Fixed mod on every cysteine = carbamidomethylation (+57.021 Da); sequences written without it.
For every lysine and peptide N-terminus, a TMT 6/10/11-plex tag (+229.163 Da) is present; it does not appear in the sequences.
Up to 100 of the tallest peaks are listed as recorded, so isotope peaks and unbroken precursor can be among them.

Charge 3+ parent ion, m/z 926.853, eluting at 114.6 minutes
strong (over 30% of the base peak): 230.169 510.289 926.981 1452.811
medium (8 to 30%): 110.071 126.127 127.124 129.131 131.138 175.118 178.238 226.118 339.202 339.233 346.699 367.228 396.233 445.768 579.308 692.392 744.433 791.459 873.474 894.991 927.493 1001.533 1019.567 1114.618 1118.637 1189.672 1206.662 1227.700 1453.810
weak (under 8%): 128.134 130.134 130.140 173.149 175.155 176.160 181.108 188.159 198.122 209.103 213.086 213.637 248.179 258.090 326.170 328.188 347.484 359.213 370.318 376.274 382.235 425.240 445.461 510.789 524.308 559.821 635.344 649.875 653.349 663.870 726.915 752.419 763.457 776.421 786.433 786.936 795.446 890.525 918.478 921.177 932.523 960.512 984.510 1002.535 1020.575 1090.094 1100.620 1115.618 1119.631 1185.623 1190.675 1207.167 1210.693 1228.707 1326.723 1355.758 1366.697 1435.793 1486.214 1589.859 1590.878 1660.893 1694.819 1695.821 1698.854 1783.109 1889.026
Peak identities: [(110.071, "imm H"), (126.127, "reporter ion"), (127.124, "reporter ion"), (128.134, "reporter ion"), (129.131, "reporter ion"), (130.134, "reporter ion"), (130.140, "reporter ion"), (131.138, "reporter ion"), (175.118, "y1"), (181.108, "int AH-CO"), (198.122, "int PQ-CO"), (209.103, "int AH"), (213.086, "int PD"), (226.118, "int PQ"), (230.169, "intact tag"), (326.170, "int PDL"), (328.188, "int DLV"), (339.202, "int PQI"), (339.233, "a1"), (346.699, "b4 2+"), (367.228, "b1"), (396.233, "b5 2+"), (425.240, "int PDLV"), (445.768, "b6 2+"), (510.289, "b7 2+"), (510.789, "b7 2+ isotope"), (524.308, "int PDLVV"), (559.821, "b8 2+"), (579.308, "b3"), (653.349, "int PDLVVE"), (663.870, "b10 2+"), (692.392, "b4"), (726.915, "y13 2+"), (744.433, "y7"), (776.421, "b12 2+"), (786.433, "y14-H2O 2+"), (786.936, "y14-H2O 2+ isotope"), (791.459, "b5"), (795.446, "y14 2+"), (873.474, "y8"), (890.525, "b6"), (921.177, "prec-NH3 3+"), (984.510, "y9-NH3"), (1001.533, "y9"), (1002.535, "y9 isotope"), (1019.567, "b7"), (1020.575, "b7 isotope"), (1090.094, "b18 2+"), (1100.620, "y20 2+"), (1114.618, "y10"), (1115.618, "y10 isotope"), (1118.637, "b8"), (1189.672, "b9"), (1190.675, "b9 isotope"), (1206.662, "y22 2+"), (1207.167, "y22 2+ isotope"), (1227.700, "y11"), (1228.707, "y11 isotope"), (1326.723, "b10"), (1355.758, "y12"), (1435.793, "y13-NH3"), (1452.811, "y13"), (1453.810, "y13 isotope"), (1589.859, "y14"), (1660.893, "y15"), (1889.026, "y17")]
Best hit: HPDLVVEVAHPQIIQESGAQILR, confident, 99%
Share of listed intensity explained: 75%
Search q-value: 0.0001
Precursor neutral mass: 2777.537 Da
Stretches of unproven order: P2-D3, S17-G18, A19-L22

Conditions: The specimen is from Felis catus. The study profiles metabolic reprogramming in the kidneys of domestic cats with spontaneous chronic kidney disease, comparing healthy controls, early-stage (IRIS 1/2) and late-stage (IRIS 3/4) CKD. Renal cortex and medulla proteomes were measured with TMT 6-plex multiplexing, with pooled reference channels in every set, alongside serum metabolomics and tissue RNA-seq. Sample conditions: material: kidney cortex. Digestion: trypsin. Recorded on Orbitrap Fusion Lumos.